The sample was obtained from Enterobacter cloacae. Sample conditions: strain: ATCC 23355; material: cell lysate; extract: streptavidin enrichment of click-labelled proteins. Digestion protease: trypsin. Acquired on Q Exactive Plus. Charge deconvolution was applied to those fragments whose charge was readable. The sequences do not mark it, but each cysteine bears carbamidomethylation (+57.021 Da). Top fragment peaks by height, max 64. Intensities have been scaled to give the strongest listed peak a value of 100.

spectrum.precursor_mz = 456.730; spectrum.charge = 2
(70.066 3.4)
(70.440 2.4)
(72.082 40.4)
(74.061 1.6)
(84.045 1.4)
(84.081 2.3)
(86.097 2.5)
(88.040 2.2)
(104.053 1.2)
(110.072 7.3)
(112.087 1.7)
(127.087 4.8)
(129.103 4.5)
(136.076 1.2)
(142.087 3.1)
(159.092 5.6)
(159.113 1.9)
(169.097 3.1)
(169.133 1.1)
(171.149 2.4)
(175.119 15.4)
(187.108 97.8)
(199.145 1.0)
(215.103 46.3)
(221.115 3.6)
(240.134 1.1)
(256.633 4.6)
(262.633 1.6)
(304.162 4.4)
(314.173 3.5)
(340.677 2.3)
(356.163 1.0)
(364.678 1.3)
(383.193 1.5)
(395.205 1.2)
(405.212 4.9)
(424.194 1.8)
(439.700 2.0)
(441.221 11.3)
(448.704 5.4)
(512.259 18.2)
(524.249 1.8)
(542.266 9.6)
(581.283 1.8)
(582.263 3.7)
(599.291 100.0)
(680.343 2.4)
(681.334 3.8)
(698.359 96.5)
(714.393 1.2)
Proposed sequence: DVVSAHER (prob. 99%)
Molecular formula: C37H61N13O14; Calculated mass: 911.4461 Da; Share of listed intensity explained: 87%; Precursor neutral mass: 911.445 Da; Stretches of unproven order: D1-V2
Ions assigned:
(70.066 3.4) [n/a]
(70.440 2.4) [n/a]
(72.082 40.4) [immonium V]
(74.061 1.6) [n/a]
(84.045 1.4) [immonium E-H2O]
(84.081 2.3) [n/a]
(86.097 2.5) [n/a]
(88.040 2.2) [a1]
(104.053 1.2) [n/a]
(110.072 7.3) [immonium H]
(112.087 1.7) [immonium R-NH3]
(127.087 4.8) [n/a]
(129.103 4.5) [n/a]
(136.076 1.2) [n/a]
(142.087 3.1) [n/a]
(159.092 5.6) [n/a]
(159.113 1.9) [n/a]
(169.097 3.1) [n/a]
(169.133 1.1) [n/a]
(171.149 2.4) [internal-VV-CO]
(175.119 15.4) [y1]
(187.108 97.8) [a2]
(199.145 1.0) [internal-VV]
(215.103 46.3) [b2]
(221.115 3.6) [n/a]
(240.134 1.1) [n/a]
(256.633 4.6) [y4^2+]
(262.633 1.6) [n/a]
(304.162 4.4) [y2]
(314.173 3.5) [b3]
(340.677 2.3) [y6-H2O^2+]
(356.163 1.0) [n/a]
(364.678 1.3) [n/a]
(383.193 1.5) [b4-H2O]
(395.205 1.2) [internal-VSAH]
(405.212 4.9) [n/a]
(424.194 1.8) [y3-NH3]
(439.700 2.0) [n/a]
(441.221 11.3) [y3]
(448.704 5.4) [n/a]
(512.259 18.2) [y4]
(524.249 1.8) [n/a]
(542.266 9.6) [n/a]
(581.283 1.8) [y5-H2O]
(582.263 3.7) [y5-NH3]
(599.291 100.0) [y5]
(680.343 2.4) [y6-H2O]
(681.334 3.8) [y6-NH3]
(698.359 96.5) [y6]
(714.393 1.2) [n/a]